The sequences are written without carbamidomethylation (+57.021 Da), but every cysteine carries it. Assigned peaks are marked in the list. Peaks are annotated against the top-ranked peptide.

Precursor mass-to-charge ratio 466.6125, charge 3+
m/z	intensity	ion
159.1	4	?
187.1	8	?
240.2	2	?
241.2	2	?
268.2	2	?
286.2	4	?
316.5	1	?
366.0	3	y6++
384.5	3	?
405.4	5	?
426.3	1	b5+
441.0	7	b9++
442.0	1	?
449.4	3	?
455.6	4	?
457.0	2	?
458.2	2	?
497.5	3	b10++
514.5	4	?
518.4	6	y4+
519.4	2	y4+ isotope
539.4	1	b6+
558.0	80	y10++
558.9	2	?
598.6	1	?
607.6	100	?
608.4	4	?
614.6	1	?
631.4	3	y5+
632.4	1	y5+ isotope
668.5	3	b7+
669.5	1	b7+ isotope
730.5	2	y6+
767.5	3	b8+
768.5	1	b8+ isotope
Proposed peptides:
* VAIAALEVLLEEK - high, 99%
Elemental formula: C64H112N14O20
Calculated monoisotopic mass: 1396.8177 Da
Error: -1.5 ppm
Intensity explained: 43%
Bond coverage: 7 of 12
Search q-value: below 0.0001
Observed mass: 1396.816 Da
Order not shown by the fragments: V1-I3, E11-K13

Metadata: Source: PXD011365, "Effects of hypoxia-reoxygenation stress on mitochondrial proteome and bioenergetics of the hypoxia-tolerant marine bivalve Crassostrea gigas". The specimen is from Magallana gigas. The sample: material: gill mitochondria; extract: phosphoprotein-enriched mitochondrial proteins. The digestion used trypsin. MS2 resolution: low (0.5 m/z tolerance).